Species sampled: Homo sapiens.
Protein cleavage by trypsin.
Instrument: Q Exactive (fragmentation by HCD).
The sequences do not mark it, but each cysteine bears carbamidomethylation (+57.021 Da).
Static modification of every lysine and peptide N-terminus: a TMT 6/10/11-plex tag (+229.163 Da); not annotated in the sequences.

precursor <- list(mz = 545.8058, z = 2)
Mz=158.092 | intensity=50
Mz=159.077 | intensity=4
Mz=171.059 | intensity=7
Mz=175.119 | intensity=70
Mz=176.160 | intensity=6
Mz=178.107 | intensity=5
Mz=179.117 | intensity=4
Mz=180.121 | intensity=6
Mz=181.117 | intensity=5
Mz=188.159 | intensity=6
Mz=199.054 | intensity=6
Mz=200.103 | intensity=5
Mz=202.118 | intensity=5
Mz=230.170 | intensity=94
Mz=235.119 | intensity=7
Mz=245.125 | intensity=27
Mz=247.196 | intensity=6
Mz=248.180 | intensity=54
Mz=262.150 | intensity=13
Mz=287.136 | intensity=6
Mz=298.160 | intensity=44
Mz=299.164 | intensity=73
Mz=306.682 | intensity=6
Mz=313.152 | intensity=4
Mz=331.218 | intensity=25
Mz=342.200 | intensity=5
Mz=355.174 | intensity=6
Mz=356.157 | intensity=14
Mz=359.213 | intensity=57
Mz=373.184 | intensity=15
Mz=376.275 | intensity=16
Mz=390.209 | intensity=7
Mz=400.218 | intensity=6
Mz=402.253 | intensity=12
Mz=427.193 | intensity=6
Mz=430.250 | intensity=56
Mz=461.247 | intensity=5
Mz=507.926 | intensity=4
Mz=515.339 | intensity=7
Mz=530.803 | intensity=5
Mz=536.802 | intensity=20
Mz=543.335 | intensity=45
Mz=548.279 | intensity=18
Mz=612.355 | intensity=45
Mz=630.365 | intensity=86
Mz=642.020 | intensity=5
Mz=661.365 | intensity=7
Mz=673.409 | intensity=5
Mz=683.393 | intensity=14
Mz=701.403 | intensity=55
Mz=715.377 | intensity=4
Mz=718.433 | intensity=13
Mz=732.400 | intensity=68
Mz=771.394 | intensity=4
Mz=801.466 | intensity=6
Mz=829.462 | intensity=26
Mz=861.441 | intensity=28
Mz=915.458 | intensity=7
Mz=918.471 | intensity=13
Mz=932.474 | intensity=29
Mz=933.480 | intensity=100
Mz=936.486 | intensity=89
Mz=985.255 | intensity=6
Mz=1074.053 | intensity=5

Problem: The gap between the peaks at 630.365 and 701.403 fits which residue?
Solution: The spacing of 71.038 matches alanine (A), whose residue mass is 71.037.

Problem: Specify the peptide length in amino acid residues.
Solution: 8 residues in total.

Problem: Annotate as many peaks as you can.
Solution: 230.170: intact tag, 630.365: b(4), 175.119: y(1), 732.400: y(7), 359.213: b(1), 430.250: b(2), 701.403: b(5), 158.092: y(1)-NH3, 612.355: b(4)-H2O, 543.335: b(3), 245.125: y(2)-NH3, 829.462: b(6), 331.218: a(1), 536.802: p-H2O^2+, 548.279: y(5), 373.184: y(3)-NH3, 683.393: b(5)-H2O, 262.150: y(2), 402.253: a(2), 390.209: y(3), 515.339: a(3), 661.365: y(6), 287.136: internal SAQ, 801.466: a(6), 400.218: internal LSAQ, 673.409: a(5), 461.247: y(4), 200.103: internal AQ, 159.077: internal SA, 715.377: y(7)-NH3

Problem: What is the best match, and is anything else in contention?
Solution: EALSAQSR (confidence 99%)

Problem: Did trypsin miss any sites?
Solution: No.